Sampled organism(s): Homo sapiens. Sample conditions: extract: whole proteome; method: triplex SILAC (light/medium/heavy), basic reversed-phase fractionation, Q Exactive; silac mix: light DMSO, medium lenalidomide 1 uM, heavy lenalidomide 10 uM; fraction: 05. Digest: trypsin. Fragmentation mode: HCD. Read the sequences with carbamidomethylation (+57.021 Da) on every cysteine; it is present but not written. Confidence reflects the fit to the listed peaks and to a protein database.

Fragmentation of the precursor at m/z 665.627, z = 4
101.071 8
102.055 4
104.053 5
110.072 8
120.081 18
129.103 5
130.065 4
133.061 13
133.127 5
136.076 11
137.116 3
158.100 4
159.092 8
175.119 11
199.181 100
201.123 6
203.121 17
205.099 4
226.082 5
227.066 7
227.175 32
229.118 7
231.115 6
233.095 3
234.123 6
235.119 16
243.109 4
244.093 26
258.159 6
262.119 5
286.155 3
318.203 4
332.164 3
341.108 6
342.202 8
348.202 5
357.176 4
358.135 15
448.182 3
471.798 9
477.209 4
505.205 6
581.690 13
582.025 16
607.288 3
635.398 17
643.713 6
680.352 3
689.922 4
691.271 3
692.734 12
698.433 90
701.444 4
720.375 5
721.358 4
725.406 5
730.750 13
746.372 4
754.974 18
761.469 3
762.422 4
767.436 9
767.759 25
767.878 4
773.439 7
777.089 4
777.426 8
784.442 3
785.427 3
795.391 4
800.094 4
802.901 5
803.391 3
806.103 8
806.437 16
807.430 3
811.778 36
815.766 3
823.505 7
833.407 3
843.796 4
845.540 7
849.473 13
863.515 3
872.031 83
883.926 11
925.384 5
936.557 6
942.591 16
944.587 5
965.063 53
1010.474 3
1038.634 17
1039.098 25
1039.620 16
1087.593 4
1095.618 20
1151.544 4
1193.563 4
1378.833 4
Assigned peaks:
175.119,y1
635.398,y5
318.203,y5++
845.540,y7
942.591,y8
471.798,y8++
698.433,y12++
754.974,y13++
823.505,y14++
872.031,y15++
581.690,y15+++
936.557,y16++
965.063,y17++
643.713,y17+++
692.734,y18+++
1095.618,y19++
730.750,y19+++
773.439,y20+++
811.778,y21+++
849.473,y22+++
227.175,b2
342.202,b3
1151.544,b10
1378.833,y12-NH3
689.922,y12-NH3++
863.515,y15-NH3++
199.181,a2
201.123,int LD-CO
205.099,int FG
229.118,int LD
234.123,int NF-CO
235.119,int PH
243.109,int QN
244.093,int DQ
262.119,int NF
348.202,int PHI
357.176,int LDQ
358.135,int DQN
448.182,int NFGE
505.205,int DQNF
101.071,imm. Q
102.055,imm. E
110.072,imm. H
120.081,imm. F
582.025,y15+++ isotope
Assignment: ILDQNFGEPHIPSRLPPLPLHIR
Confidence: almost certain, 99%
PTMs: none | Chemical formula: C123H195N35O31 | Theoretical neutral mass: 2658.4758 Da | Backbone bonds with an ion: 15 of 22 | Protein's organism: Homo sapiens | Stretches of unproven order: P12-L15, P17-L18, P19-I22